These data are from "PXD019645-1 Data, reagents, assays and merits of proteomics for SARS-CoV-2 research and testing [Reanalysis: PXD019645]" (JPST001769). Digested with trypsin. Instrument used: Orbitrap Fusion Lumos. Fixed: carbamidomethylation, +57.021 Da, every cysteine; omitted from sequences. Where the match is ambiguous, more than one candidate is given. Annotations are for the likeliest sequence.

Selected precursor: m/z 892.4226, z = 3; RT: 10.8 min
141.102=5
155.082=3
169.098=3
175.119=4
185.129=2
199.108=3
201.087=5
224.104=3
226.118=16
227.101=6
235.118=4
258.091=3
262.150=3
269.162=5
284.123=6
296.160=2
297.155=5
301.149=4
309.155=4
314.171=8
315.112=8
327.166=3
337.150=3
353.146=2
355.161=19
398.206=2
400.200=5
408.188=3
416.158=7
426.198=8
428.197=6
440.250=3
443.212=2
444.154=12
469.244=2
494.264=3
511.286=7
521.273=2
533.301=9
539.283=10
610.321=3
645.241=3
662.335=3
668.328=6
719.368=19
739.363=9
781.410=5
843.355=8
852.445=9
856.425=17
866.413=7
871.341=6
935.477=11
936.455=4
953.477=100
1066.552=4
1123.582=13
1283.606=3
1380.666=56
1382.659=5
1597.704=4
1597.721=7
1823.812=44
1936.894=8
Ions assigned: y1 +R at 175.119; y2 +S at 262.150; y5 +SAL at 533.301; y7 +GE at 719.368; y8 +H at 856.425; y9 +P at 953.477; y10 +L at 1066.552; y11 +G at 1123.582; y12 +C at 1283.606; y13 +P at 1380.666; y15 +GC at 1597.721; y17 +PE at 1823.812; y18 +L at 1936.894; b2 +AP at 169.098; b3 +G at 226.118; b4 +A at 297.155; b5 +E at 426.198; b6 +L at 539.283; b7 +A at 610.321; b8 +E at 739.363; b9 +L at 852.445; y9-NH3 at 936.455; b5-H2O at 408.188; b6-H2O at 521.273; a2 at 141.102; a4 at 269.162; a6 at 511.286; int PG at 155.082; int LA at 185.129; int PE-CO at 199.108; int AE at 201.087; int PE at 227.101; int PH at 235.118; int CP at 258.091; int PEG at 284.123; int AEL-H2O at 296.160; int AEL at 314.171; int GCP at 315.112; int PGAE at 355.161; int PCGL at 428.197; int ELAE at 443.212; int PEGC at 444.154
Leading candidate: APGAELAELPEGCPCGLPHGESALSR
Match probability: 0.99
Modified residues: only the fixed ones; Formula: C112H179N33O39S2; Calculated monoisotopic mass: 2674.2479 Da; Share of listed intensity explained: 82%; Backbone bonds with an ion: 19 of 25; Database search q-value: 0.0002; Residues whose order the peaks leave open: A1-P2, P10-E11, G12-C13, G20-E21, S22-L24